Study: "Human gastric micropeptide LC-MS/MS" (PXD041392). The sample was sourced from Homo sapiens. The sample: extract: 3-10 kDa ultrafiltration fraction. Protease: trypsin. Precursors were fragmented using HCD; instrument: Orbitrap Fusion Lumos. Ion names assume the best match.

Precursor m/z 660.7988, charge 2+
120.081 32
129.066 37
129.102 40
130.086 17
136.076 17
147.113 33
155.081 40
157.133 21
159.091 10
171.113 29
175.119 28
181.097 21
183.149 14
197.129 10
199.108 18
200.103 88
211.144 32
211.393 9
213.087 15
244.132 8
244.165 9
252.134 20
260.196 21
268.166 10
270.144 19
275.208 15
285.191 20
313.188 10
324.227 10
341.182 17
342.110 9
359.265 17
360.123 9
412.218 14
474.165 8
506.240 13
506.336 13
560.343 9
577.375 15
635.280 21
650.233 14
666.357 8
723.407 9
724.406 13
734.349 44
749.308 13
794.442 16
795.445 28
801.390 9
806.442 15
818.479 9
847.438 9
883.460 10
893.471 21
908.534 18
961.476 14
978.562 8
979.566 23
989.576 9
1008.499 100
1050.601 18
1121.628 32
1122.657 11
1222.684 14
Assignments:
175.119	y1
506.240	y4
635.280	y5
734.349	y6
847.438	y7
961.476	y8
213.087	b2
360.123	b3
474.165	b4
342.110	b3-H2O
Putative IDs: {"[Delta:H(2)C(2)]-EGM[Oxidation]NIVEAMER": "40%"}
Measured neutral mass: 1319.583 Da